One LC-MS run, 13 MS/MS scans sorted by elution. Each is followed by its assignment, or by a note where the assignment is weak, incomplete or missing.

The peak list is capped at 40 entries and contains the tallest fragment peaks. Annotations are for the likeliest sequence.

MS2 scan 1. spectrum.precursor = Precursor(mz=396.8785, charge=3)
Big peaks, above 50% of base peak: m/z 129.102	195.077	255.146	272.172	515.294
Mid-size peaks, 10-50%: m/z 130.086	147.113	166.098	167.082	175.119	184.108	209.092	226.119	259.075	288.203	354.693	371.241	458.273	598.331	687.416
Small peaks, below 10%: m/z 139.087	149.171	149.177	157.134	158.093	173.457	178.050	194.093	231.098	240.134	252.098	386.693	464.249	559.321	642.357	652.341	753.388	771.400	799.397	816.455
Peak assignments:
- 129.10: y1-H2O+
- 130.09: y1-NH3+
- 147.11: y1+
- 226.12: b2-H2O+
- 464.25: y8-H2O++
- 687.42: y6+
- 816.46: y7+
Candidate: DKEEALRAEK - fair / DKEEAIRAEK - speculative
I/L variants: identical fragment masses.

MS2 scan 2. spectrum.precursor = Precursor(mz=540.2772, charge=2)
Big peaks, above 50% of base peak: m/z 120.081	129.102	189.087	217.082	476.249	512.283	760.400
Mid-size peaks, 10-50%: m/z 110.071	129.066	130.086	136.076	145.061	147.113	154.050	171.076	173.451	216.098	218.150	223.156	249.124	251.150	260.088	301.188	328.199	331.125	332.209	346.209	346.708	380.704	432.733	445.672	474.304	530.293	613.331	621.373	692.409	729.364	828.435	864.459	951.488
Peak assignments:
- 120.08: imm(F)
- 129.07: b2+
- 129.10: y1-H2O+
- 130.09: y1-NH3+
- 147.11: y1+
- 216.10: b3+
- 218.15: y2+
- 260.09: internal SGD
- 328.20: y3-H2O+
- 331.13: internal ASGD
- 346.21: y3+
- 346.71: y6++
- 432.73: y8++
- 474.30: y4+
- 476.25: y9++
- 621.37: y5+
- 692.41: y6+
- 864.46: y8+
- 951.49: y9+
Candidate: GASGDAFKQAK - firm

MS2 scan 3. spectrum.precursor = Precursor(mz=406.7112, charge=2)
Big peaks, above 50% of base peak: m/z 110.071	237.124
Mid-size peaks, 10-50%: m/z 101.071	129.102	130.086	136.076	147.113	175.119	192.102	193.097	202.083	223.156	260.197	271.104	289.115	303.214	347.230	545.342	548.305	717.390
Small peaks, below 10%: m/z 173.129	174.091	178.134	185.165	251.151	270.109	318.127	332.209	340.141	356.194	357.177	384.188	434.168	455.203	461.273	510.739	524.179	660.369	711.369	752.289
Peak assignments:
- 129.10: y1-H2O+
- 130.09: y1-NH3+
- 136.08: imm(Y)
- 147.11: y1+
- 202.08: internal SN
- 237.12: a2+
- 260.20: y2+
- 271.10: internal SNS-H2O
- 289.12: internal SNS
- 347.23: y3+
- 461.27: y4+
- 548.31: y5+
- 711.37: y6+
Candidate: TYSNSLK - firm

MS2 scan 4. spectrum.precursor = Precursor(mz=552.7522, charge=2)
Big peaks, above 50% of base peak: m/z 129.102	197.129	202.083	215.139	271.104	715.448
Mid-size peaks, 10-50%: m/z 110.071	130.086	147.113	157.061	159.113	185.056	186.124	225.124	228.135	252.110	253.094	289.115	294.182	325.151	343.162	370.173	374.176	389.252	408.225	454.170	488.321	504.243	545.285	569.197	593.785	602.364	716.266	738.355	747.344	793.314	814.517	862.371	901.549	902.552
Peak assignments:
- 110.07: imm(H)
- 129.10: y1-H2O+
- 130.09: y1-NH3+
- 147.11: y1+
- 215.14: a2+
- 225.12: b2-H2O+
- 294.18: y2+
- 374.18: y6++
- 408.23: y3+
- 454.17: internal SDHN
- 545.29: y4+
- 747.34: y6+
- 793.31: b7-H2O+
- 862.37: y7+
Candidate: ELDSDHNFK - firm
Likely interfering peptide: SNSVINVGGKK (2+), giving b2+ 202.08, b3+ 289.12, y4+ 389.25, y5+ 488.32, y6+ 602.36, y7+ 715.45, y8+ 814.52, y9+ 901.55

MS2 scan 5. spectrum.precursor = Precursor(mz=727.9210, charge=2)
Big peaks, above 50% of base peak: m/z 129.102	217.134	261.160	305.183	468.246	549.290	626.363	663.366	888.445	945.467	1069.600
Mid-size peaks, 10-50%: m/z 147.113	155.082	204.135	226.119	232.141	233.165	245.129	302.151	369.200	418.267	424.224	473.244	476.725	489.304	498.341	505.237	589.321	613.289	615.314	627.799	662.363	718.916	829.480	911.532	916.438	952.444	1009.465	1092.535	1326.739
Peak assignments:
- 129.10: y1-H2O+
- 147.11: y1+
- 418.27: y4+
- 489.30: y5+
- 589.32: b13-H2O++
- 626.36: y6+
- 718.92: precursor-H2O++
- 829.48: b9+
- 911.53: y9+
- 1069.60: y11+
- 1326.74: y14+
Candidate: KSGLGTTAIHAGTLK - firm
Likely interfering peptide: AGAPFGPGANPM(ox)HGR (2+), giving y2+ 232.14, y3+ 369.20, y5+ 613.29, y9+ 952.44, y10+ 1009.47

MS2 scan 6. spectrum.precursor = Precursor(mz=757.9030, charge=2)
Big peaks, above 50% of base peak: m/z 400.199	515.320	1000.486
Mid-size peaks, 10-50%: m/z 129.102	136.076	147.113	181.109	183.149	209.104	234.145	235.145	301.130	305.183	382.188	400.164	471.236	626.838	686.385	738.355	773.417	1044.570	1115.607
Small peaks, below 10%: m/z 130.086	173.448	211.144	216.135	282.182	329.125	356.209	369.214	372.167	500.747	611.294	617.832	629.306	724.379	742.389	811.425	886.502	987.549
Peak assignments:
- 129.10: y1-H2O+
- 130.09: y1-NH3+
- 136.08: imm(Y)
- 147.11: y1+
- 181.11: internal HA-CO
- 183.15: internal PI-CO
- 209.10: internal HA
- 211.14: internal PI
- 216.14: y2-H2O+
- 234.15: y2+
- 235.15: a2+
- 282.18: internal PIA
- 301.13: internal YH
- 305.18: y3+
- 369.21: internal PIAS
- 372.17: internal YHA
- 382.19: b3-H2O+
- 400.20: b3+
- 471.24: b4+
- 500.75: b10++
- 515.32: y5+
- 611.29: b6-H2O+
- 617.83: y13-H2O++
- 626.84: y13++
- 629.31: b6+
- 686.39: y7+
- 724.38: b7-H2O+
- 742.39: b7+
- 773.42: y8+
- 886.50: y9+
- 987.55: y10+
- 1000.49: b10+
- 1044.57: y11+
- 1115.61: y12+
Candidate: VYHAGTLSGNPIASK - firm

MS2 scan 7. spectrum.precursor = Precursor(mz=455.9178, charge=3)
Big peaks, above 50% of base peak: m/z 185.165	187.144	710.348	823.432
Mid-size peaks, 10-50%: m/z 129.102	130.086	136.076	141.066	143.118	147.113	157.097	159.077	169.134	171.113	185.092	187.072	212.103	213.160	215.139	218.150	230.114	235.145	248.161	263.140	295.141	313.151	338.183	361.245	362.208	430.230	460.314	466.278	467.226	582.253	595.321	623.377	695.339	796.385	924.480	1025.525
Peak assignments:
- 129.10: y1-H2O+
- 130.09: y1-NH3+
- 136.08: imm(Y)
- 143.12: internal IG-CO
- 147.11: y1+
- 171.11: internal IG
- 185.17: a2+
- 187.14: internal TI-CO
- 212.10: internal GAT-H2O
- 213.16: b2+
- 215.14: internal TI
- 230.11: internal GAT
- 466.28: y3+
- 595.32: y4+
- 710.35: y5+
- 823.43: y6+
- 924.48: y7+
- 1025.53: y8+
Candidate: VIGATTIDEYRK - firm

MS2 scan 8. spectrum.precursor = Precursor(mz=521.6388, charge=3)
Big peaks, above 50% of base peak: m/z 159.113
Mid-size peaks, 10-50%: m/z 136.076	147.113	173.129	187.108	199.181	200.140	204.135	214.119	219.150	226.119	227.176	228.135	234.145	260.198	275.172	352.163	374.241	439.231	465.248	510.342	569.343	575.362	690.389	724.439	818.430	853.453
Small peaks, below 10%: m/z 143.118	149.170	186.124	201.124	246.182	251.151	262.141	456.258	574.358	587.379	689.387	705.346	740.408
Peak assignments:
- 147.11: y1+
- 226.12: b2-NH3+
- 260.20: y2+
- 352.16: internal DVH
- 439.23: b4-NH3+
- 456.26: b4+
- 465.25: internal DVHI
- 510.34: y4+
- 569.34: b5+
- 724.44: y6+
- 740.41: b7+
Candidate: KNVNINGVDVHILK - firm

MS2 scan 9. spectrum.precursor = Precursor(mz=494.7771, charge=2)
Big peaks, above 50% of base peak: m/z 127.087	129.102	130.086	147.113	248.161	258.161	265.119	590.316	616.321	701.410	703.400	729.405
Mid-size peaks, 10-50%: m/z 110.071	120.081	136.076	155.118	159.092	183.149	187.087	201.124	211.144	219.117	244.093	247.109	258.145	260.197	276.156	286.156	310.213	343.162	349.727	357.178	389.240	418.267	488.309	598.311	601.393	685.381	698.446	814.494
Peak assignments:
- 129.10: y1-H2O+
- 130.09: y1-NH3+
- 147.11: y1+
- 159.09: imm(W)
- 201.12: y4-NH3++
- 244.09: internal GDA
- 248.16: y2+
- 258.15: y5-H2O++
- 258.16: a2+
- 286.16: b2+
- 343.16: internal GDAV
- 357.18: internal IGDA
- 418.27: y4+
- 590.32: y6+
- 703.40: y7+
Candidate: VWIGDAVTK - firm

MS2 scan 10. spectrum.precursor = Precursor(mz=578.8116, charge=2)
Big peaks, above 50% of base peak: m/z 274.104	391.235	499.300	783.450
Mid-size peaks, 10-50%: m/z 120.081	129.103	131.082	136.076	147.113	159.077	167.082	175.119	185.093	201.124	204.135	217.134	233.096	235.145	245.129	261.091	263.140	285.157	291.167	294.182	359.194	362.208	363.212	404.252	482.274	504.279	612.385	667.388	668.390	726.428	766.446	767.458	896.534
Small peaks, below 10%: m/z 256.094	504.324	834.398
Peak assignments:
- 175.12: y1+
- 233.10: a2+
- 261.09: b2+
- 285.16: internal IGN
- 482.27: y4-NH3+
- 499.30: y4+
- 612.39: y5+
- 726.43: y6+
- 783.45: y7+
- 896.53: y8+
Candidate: EMIGNIPNLR - firm

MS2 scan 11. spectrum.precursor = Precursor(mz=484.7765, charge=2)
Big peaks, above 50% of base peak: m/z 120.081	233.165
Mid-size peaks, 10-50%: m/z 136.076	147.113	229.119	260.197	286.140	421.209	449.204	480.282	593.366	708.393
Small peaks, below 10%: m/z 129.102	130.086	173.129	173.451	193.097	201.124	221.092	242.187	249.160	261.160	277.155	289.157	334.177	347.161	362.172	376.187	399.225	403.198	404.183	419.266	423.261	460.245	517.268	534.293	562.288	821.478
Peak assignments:
- 120.08: imm(F)
- 129.10: y1-H2O+
- 130.09: y1-NH3+
- 136.08: imm(Y)
- 147.11: y1+
- 193.10: internal GY-CO
- 201.12: internal ID-CO
- 221.09: internal GY
- 229.12: internal ID
- 233.17: a2+
- 242.19: y2-H2O+
- 249.16: internal YI-CO
- 260.20: y2+
- 261.16: b2+
- 277.16: internal YI
- 286.14: internal DLG
- 334.18: internal LGY
- 376.19: b3+
- 399.23: internal IDLG
- 423.26: y3+
- 449.20: internal DLGY
- 480.28: y4+
- 593.37: y5+
- 708.39: y6+
- 821.48: y7+
Candidate: FIDLGYIK - firm

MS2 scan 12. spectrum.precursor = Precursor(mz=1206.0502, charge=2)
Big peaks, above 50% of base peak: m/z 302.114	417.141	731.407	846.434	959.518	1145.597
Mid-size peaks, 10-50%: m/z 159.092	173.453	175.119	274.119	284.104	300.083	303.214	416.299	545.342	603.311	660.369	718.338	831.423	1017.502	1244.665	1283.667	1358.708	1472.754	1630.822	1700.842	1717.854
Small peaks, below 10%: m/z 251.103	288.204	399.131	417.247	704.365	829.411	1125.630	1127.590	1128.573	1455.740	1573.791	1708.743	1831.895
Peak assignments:
- 159.09: imm(W)
- 274.12: a2+
- 284.10: b2-H2O+
- 302.11: b2+
- 303.21: y2+
- 399.13: b3-H2O+
- 416.30: y3+
- 417.14: b3+
- 545.34: y4+
- 660.37: y5+
- 731.41: y6+
- 829.41: y7-NH3+
- 846.43: y7+
- 959.52: y8+
- 1127.59: y9-H2O+
- 1128.57: y9-NH3+
- 1145.60: y9+
- 1244.67: y10+
- 1358.71: y11+
- 1472.75: y12+
- 1573.79: y13+
- 1630.82: y14+
- 1700.84: y15-NH3+
- 1717.85: y15+
- 1831.90: y16+
Candidate: DWDYNSGTNNVWLDADELRK - firm

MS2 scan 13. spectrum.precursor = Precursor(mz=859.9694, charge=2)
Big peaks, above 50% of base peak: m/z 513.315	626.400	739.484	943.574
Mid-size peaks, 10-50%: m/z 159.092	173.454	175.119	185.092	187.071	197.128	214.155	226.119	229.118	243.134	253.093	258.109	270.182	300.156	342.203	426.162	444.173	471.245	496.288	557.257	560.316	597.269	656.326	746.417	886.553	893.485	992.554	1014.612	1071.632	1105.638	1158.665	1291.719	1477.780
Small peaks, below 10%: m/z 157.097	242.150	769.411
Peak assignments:
- 159.09: imm(W)
- 175.12: y1+
- 214.16: a2+
- 242.15: b2+
- 300.16: internal IGE
- 560.32: y6+
- 597.27: b5-NH3+
- 746.42: y8+
- 893.49: y9+
- 992.55: y10+
- 1105.64: y11+
- 1291.72: y12+
- 1477.78: y14+
Candidate: QIGEWIVFSVGGGTIR - firm

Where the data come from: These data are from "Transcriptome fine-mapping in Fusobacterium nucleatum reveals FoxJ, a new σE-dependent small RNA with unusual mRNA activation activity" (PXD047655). The analysed material came from Fusobacterium nucleatum subsp. nucleatum ATCC 23726. Conditions of this sample: strain: ATCC 23726; material: cells; genome: NZ_CP028109.1. Enzyme: trypsin. Fragmentation: HCD; instrument: Orbitrap Fusion.